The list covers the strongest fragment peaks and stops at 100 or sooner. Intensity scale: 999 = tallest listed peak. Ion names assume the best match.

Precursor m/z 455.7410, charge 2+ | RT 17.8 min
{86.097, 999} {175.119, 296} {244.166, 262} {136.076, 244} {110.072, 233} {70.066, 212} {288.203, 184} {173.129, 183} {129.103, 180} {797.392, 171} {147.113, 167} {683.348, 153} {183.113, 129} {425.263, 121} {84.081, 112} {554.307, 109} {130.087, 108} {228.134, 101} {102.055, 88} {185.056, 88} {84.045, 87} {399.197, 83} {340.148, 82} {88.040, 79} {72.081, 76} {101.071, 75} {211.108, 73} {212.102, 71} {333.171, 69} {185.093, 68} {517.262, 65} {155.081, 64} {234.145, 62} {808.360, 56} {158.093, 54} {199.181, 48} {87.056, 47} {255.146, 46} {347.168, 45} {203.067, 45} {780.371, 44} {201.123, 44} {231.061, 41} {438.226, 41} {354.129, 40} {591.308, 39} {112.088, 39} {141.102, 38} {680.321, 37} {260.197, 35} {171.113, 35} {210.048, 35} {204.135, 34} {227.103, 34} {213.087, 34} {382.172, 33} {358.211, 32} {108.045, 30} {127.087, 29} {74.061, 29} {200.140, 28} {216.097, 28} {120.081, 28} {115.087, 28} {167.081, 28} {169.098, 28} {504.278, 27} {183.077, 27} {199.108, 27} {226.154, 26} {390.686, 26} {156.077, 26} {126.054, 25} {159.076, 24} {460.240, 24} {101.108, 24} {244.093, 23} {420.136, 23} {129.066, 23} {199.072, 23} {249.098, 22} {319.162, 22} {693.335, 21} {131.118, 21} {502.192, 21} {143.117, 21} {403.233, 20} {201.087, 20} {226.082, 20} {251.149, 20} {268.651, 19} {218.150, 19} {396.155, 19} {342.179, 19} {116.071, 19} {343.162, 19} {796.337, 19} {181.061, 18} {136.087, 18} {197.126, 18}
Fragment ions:
Imm-E-H2O	84.05
Imm-L/I	86.10
Imm-N	87.06
Imm-E	102.06
Imm-H	110.07
Imm-R-NH3	112.09
y1-NH3	158.09
y1	175.12
a2	200.14
b2-NH3	211.11
internal NE-CO	216.10
internal NE-H2O	226.08
b2	228.13
internal NE	244.09
internal HL	251.15
y4-H2O²⁺	268.65
y2	288.20
y5-H2O²⁺	333.17
b3-NH3	340.15
y5²⁺	342.18
y6-NH3²⁺	390.69
y6²⁺	399.20
y3	425.26
y4	554.31
y5	683.35
y6-NH3	780.37
y6	797.39
Hits:
1. LNEEHLR	near certain, 99%
Molecular formula: C38H63N13O13
Theoretical neutral mass: 909.4668 Da
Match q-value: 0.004
Organism: Caenorhabditis elegans
Observed mass: 909.467 Da
Residues the ladder does not order: none

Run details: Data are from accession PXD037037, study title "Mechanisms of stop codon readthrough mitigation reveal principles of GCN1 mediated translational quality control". The study covers Caenorhabditis elegans and Homo sapiens. Enzyme used for proteolysis: trypsin. Instrument = Q Exactive HF; fragmentation = HCD.